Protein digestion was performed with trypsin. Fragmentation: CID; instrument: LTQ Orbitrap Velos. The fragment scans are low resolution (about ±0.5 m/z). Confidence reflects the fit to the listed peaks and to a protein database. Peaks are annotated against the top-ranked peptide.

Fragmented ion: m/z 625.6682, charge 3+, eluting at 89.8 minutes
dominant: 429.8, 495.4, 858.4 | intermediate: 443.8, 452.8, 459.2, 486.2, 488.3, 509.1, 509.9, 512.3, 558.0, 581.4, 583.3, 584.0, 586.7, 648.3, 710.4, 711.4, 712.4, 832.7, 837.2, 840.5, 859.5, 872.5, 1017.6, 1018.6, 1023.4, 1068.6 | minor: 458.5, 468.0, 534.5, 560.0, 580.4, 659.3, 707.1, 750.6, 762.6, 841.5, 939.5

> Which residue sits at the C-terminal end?
It is lysine (K).

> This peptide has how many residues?
It has 16 residues.

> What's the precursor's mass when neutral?
The m/z less the proton mass (1.00728), all multiplied by 3, is 1873.983 Da.

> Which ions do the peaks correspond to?
648.3: y5+
858.4: y7+ +PI
429.8: y7++
486.2: y8++ +L
1068.6: y9+ +P
583.3: y10++ +P
837.2: y14++
872.5: y15++ +A
581.4: b5+
710.4: b6+ +E
452.8: b8++ +PP
1017.6: b9+ +L
509.1: b9++
558.0: b10++ +P
840.5: y7-H2O+
841.5: y7-H2O+ iso1
859.5: y7+ iso1
1018.6: b9+ iso1

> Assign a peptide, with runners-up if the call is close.
MALQHEPPLPIWSLDK - high

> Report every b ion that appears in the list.
b5, b6, b8, b9 and b10.

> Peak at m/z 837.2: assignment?
The ion y14++ accounts for m/z 837.2: the last 14 residues (LQHEPPLPIWSLDK), charge 2+.

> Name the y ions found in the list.
y5, y7, y8, y9, y10, y14 and y15.